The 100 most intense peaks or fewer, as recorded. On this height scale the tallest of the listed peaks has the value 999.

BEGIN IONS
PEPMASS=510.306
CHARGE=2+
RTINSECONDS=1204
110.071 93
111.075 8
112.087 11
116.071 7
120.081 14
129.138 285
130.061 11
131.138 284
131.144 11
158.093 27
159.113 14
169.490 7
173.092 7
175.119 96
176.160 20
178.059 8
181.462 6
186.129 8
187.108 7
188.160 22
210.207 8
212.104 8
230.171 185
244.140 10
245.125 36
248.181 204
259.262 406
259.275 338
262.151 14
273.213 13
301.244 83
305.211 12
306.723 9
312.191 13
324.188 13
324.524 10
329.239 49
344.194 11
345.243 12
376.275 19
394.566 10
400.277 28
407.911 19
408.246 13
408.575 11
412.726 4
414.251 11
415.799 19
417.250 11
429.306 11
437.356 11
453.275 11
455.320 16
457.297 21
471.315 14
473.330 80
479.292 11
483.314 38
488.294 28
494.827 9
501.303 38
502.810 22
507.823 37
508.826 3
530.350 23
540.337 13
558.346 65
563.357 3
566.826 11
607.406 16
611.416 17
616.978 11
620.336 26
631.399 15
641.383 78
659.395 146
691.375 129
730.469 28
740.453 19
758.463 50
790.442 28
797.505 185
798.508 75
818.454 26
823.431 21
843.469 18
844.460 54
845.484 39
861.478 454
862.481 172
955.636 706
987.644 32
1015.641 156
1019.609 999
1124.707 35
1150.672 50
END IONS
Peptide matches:
* (+229.16)-VAGTTVSR 0.99
PTMs: a TMT 6/10/11-plex tag on the N-terminus
Theoretical neutral mass: 1018.5974 Da
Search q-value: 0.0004
From protein: DNA ligase (ligA, O31498)
Residues the ladder does not order: none
Annotated peaks:
175.119	y1
262.151	y2
620.336	y6
691.375	y7
329.239	b1
400.277	b2
457.297	b3
558.346	b4
659.395	b5
758.463	b6
158.093	y1-NH3
244.140	y2-H2O
245.125	y2-NH3
344.194	y3-NH3
540.337	b4-H2O
641.383	b5-H2O
740.453	b6-H2O
301.244	a1
429.306	a3
530.350	a4
631.399	a5
730.469	a6
501.303	parent-H2O²⁺
1019.609	parent
112.087	imm(R-NH3)
230.171	whole tag
129.138	reporter ion
131.138	reporter ion
131.144	reporter ion

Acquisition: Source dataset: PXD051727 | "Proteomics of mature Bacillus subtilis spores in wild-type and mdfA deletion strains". The specimen is from Bacillus subtilis PY79. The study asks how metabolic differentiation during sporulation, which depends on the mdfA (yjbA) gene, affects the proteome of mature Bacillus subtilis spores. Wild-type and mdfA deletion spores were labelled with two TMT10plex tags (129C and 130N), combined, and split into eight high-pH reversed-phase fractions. Conditions of this sample: strain: PY79; material: mature spores; extract: high pH reversed-phase peptide fraction; fraction: 7. The protease used was trypsin. The instrument in this experiment was Orbitrap Fusion.